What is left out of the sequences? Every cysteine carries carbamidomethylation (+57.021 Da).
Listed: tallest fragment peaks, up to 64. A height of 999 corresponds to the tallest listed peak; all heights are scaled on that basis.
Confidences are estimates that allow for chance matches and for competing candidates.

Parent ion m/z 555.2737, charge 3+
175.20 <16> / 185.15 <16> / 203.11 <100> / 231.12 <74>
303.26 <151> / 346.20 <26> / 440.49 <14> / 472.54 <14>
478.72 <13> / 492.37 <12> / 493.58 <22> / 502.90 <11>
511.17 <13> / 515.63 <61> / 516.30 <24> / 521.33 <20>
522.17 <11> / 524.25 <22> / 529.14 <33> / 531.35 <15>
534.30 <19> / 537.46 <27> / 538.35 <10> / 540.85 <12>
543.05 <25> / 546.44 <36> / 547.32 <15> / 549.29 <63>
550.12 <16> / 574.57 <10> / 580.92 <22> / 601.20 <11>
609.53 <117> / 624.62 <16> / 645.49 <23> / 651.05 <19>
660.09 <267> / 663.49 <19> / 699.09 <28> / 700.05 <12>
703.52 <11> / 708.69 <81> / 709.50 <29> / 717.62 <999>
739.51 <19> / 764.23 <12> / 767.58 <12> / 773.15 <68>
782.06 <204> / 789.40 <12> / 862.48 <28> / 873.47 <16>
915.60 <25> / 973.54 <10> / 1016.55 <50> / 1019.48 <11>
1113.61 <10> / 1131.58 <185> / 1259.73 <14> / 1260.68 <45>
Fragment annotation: y2 +KR at 303.26, y5 +QVD at 645.49, y8²⁺ +RVE at 515.63, y9²⁺ +M at 580.92, y10²⁺ +G at 609.53, y11²⁺ +T at 660.09, y12²⁺ +D at 717.62, y13²⁺ +E at 782.06, b2 +TE at 231.12, b3 +D at 346.20, y12-H2O²⁺ at 708.69, a2 at 203.11
Peptide candidates:
  TEDTGMRVEQVDKR | confident
Modified residues: none; Intensity explained: 65%; Cleavages seen: 8 of 13; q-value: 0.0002; Neutral mass: 1662.799 Da

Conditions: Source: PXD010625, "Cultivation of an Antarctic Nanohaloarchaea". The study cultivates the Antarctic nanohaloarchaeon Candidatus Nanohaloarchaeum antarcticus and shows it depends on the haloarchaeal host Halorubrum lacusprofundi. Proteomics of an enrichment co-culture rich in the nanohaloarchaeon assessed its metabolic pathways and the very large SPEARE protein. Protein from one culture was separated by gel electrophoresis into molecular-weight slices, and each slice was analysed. Cleaved with trypsin. Data were collected on Orbitrap Fusion Lumos. Fragment m/z values are accurate only to about 0.5.